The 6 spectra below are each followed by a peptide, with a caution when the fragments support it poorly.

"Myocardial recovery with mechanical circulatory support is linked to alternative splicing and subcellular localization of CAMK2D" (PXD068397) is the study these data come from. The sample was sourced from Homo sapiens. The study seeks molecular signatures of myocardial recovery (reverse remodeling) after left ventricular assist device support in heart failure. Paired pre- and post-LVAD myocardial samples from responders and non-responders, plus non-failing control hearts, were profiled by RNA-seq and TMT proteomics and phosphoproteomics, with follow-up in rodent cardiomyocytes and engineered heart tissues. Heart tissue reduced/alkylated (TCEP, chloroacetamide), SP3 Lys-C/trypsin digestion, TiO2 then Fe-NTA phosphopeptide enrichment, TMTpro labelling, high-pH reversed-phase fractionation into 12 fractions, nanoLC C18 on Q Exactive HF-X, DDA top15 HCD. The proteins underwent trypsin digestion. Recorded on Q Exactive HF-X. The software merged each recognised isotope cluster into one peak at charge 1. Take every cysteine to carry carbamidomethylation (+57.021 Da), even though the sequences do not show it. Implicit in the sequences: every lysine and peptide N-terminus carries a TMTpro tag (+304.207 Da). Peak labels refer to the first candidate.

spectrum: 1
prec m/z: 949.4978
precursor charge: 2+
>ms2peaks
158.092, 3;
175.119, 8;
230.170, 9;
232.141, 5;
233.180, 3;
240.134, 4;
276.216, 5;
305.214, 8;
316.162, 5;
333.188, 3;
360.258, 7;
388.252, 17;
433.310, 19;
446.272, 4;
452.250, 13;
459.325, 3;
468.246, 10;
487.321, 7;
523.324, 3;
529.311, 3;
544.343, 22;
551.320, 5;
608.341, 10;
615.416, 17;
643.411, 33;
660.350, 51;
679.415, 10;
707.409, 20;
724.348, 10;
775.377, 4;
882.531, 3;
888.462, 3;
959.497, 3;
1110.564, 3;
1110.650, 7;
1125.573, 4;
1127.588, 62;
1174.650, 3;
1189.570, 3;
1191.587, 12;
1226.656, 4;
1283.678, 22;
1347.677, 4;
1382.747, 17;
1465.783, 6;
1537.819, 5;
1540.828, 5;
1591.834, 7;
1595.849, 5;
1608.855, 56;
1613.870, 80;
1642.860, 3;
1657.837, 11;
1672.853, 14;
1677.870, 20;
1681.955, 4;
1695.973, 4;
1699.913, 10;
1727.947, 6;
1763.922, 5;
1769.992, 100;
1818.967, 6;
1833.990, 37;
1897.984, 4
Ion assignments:
y11-CH4SO+ 1127.588
y6-CH4SO+ 660.350
b4-CH4SO+ 643.411
b3-CH4SO+ 544.343
y13-CH4SO+ 1283.678
b4+ 707.409
y14-CH4SO+ 1382.747
b1+ 452.250
y11+ 1191.587
b3+ 608.341
y6+ 724.348
a4+ 679.415
whole tag 305.214
y1+ 175.119
b2-CH4SO+ 487.321
b9-CH4SO+ 1110.650
y3-NH3+ 316.162
y2+ 232.141
b2+ 551.320
y4+ 446.272
y12-CH4SO+ 1226.656
parent+ 1897.984
y13+ 1347.677
y7-CH4SO+ 775.377
a2+ 523.324
b9+ 1174.650
y3+ 333.188
y9-CH4SO+ 959.497
y1-NH3+ 158.092
y8-CH4SO+ 888.462
Top candidate: M(ox)VGVPAALDM(ox)MLTGR
Chance of being right: 0.55
Could also be: M(ox)VGVPAALDMM(ox)LTGR (0.35)
Localization is not certain.

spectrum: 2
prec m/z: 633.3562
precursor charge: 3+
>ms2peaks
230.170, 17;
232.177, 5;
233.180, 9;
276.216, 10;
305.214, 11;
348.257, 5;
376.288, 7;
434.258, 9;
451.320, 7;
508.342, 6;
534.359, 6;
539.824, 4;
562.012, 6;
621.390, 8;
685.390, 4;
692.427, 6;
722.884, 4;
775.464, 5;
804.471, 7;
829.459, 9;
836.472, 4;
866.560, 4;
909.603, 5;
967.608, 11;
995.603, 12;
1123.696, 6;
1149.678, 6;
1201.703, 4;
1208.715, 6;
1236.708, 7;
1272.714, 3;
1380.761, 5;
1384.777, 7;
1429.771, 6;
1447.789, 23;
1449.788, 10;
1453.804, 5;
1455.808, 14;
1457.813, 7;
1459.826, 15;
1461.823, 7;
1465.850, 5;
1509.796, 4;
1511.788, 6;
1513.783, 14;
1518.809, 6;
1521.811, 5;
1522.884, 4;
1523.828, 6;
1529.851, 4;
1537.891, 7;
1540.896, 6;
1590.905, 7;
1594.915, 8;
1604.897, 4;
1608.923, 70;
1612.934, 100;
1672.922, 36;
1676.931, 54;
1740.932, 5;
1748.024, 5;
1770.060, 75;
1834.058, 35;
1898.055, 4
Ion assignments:
y7-NH3+ 1447.789
b3+ 995.603
a3+ 967.608
whole tag 305.214
b1+ 434.258
y3-CH4SO+ 621.390
y1+ 451.320
b6-CH4SO+ 1236.708
y4-CH4SO+ 692.427
y2-CH4SO+ 534.359
b5-CH4SO+ 1149.678
parent+ 1898.055
b2+ 866.560
y3+ 685.390
Top candidate: EKEM(ox)ASM(ox)K
Chance of being right: 0.90
Could also be: n/a

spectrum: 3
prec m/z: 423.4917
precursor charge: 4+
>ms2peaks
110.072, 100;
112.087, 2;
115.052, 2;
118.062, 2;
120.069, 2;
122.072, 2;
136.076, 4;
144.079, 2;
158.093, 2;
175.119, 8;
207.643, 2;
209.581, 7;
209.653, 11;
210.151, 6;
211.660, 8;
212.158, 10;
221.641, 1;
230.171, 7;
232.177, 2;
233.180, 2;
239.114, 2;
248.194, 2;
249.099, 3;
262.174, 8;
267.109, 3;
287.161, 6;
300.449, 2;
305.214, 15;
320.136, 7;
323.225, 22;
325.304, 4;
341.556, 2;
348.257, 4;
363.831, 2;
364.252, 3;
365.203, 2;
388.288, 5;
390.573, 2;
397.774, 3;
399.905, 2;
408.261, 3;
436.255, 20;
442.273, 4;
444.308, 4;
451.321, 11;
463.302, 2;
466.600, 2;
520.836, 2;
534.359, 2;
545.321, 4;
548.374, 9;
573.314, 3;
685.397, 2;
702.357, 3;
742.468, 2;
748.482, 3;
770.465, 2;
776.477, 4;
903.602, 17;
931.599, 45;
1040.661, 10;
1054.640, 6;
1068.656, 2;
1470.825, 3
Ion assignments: none
Top candidate: unidentified

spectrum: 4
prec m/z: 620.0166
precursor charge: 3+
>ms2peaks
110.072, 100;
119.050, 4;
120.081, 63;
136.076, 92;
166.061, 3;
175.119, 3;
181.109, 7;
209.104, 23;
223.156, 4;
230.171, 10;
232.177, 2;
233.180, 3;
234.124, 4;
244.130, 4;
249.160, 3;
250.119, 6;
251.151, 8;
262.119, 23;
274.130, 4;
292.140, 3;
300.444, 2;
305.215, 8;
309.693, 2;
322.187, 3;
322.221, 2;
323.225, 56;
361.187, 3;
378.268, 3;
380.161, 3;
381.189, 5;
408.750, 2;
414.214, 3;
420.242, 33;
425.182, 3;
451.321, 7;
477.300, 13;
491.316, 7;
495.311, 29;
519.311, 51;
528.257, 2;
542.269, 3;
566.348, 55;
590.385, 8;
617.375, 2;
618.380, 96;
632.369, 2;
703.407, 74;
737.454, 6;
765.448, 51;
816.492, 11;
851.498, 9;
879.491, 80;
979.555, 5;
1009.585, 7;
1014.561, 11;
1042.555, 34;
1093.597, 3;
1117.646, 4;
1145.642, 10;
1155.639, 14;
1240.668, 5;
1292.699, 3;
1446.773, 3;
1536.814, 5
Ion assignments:
b2+ 519.311
b1+ 420.242
b8+ 1145.642
whole tag 305.215
a2+ 491.316
a8+ 1117.646
y1+ 175.119
Top candidate: DVPLSDLTTRPSPR
Chance of being right: 0.40
Could also be: something unlisted (0.60)

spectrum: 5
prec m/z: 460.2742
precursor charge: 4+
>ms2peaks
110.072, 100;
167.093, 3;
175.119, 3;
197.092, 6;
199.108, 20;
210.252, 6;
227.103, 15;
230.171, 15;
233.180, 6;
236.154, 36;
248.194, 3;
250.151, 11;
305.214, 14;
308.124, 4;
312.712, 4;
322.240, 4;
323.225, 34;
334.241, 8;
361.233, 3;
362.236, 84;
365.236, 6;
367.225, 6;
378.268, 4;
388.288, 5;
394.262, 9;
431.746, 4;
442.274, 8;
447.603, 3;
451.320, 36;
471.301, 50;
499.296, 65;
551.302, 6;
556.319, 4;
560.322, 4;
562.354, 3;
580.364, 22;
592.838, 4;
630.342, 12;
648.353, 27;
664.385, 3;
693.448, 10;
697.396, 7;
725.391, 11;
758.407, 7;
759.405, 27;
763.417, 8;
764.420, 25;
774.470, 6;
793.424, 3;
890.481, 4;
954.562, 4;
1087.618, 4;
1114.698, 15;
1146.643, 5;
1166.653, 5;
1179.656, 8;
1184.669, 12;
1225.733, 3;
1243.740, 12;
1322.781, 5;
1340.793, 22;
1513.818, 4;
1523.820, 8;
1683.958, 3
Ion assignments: none
Top candidate: none found

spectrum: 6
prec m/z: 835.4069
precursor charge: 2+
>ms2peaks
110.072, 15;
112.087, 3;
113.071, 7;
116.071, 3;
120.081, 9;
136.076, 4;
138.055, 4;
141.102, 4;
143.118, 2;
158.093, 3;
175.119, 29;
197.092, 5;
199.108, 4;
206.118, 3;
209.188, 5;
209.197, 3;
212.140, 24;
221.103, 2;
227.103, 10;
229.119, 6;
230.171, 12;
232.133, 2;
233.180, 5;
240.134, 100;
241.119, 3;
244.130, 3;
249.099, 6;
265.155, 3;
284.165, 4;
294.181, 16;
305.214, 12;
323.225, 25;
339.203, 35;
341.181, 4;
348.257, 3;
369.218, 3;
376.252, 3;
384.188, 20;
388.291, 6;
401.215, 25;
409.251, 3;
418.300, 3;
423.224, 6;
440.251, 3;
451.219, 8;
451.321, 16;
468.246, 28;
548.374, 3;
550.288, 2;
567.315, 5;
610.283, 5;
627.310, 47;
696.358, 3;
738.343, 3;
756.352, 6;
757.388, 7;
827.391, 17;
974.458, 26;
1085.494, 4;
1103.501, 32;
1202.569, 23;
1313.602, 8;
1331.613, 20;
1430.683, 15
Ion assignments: none
Top candidate: unknown